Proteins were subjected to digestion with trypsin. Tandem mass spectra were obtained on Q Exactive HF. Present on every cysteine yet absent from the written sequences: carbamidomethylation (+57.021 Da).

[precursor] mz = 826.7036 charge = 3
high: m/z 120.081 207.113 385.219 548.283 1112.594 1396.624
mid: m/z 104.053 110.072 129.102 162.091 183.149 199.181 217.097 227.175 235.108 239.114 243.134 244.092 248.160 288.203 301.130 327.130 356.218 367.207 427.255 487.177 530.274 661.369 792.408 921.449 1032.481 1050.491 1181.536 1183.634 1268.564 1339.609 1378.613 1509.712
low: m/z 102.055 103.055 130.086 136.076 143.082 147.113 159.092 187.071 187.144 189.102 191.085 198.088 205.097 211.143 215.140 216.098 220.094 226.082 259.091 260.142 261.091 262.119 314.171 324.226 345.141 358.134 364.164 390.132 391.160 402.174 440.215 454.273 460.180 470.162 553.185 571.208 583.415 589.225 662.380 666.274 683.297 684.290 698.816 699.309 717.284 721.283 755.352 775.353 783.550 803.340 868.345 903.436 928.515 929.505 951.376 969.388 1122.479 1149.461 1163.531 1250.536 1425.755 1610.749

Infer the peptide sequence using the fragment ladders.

The precursor's neutral mass is 2477.089 Da, given m/z 826.7036 and charge 3+.

y series (read from the C-terminus; start 19.018, water plus a proton):
y1 147.113: +128.095 = K
y2 248.160: +101.047 = T
y3 385.219: +137.059 = H
y4 548.283: +163.064 = Y
y5 661.369: +113.086 = L/I
y6 792.408: +131.039 = M
y7 921.449: +129.041 = E
y8 1050.491: +129.042 = E
y9 1181.536: +131.045 = M
y10 1268.564: +87.028 = S
y11 1339.609: +71.045 = A
y12 1396.624: +57.015 = G
y13 1509.712: +113.088 = L/I
y14 1610.749: +101.037 = T
Gap from the last y ion to MH+: 867.35 = a gap that this step does not resolve

b fragments, read from the N-terminus, starting with one proton (1.007):
b2 235.108: +234.101 = possibly A + Y, or F + S, or H + P
b? 868.345: +633.237 = a gap that this step does not resolve
b? 969.388: +101.043 = T

Partial sequence: <234.101><633.237>TLGASMEEMLYHTK. L = Leu or Ile.

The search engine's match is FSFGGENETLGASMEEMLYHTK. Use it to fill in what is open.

234.101: FS, 234.100 by calculation
633.237: FGGENE, 633.239 by calculation
Calculated mass 2477.088 Da; observed 2477.089 Da.

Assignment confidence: confident
Fragment assignments: 120.081 immonium F, 207.113 a(2)+, 1396.624 y(12)+, 385.219 y(3)+, 548.283 y(4)+, 1268.564 y(10)+, 235.108 b(2)+, 1050.491 y(8)+, 921.449 y(7)+, 792.408 y(6)+, 244.092 int. EN, 661.369 y(5)+, 248.160 y(2)+, 367.207 y(3)-H2O+, 1181.536 y(9)+, 217.097 b(2)-H2O+, 301.130 int. YH, 239.114 int. HT, 110.072 immonium H, 1509.712 y(13)+, 1339.609 y(11)+, 1032.481 y(8)-H2O+, 327.130 int. NET-H2O, 1378.613 y(12)-H2O+, 104.053 immonium M, 129.102 y(1)-H2O+, 530.274 y(4)-H2O+, 364.164 b(3)-H2O+, 903.436 y(7)-H2O+, 1610.749 y(14)+, 345.141 int. NET, 215.140 int. TL, 951.376 b(9)-H2O+, 147.113 y(1)+, 102.055 immonium E, 187.071 int. GE, 216.098 int. GAS, 226.082 int. EN-H2O, 136.076 immonium Y, 205.097 int. FG, 391.160 int. FGGE, 187.144 int. TL-CO, 358.134 int. GGEN, 868.345 b(8)+, 261.091 int. ME, 262.119 int. FGG, 259.091 int. EE, 969.388 b(9)+, 402.174 int. YHT, 130.086 y(1)-NH3+, 390.132 int. MEE, 698.816 y(12)++, 1163.531 y(9)-H2O+, 755.352 y(13)++, 198.088 int. GAS-H2O
Likely co-fragmented peptide: LIEIAPSPLISDDLR, charge 2, m/z 826.47; its peaks: 227.175 b(2)+, 288.203 y(2)+, 356.218 b(3)+, 928.515 y(8)+, 1112.594 y(10)+, 1183.634 y(11)+, 1425.755 y(13)+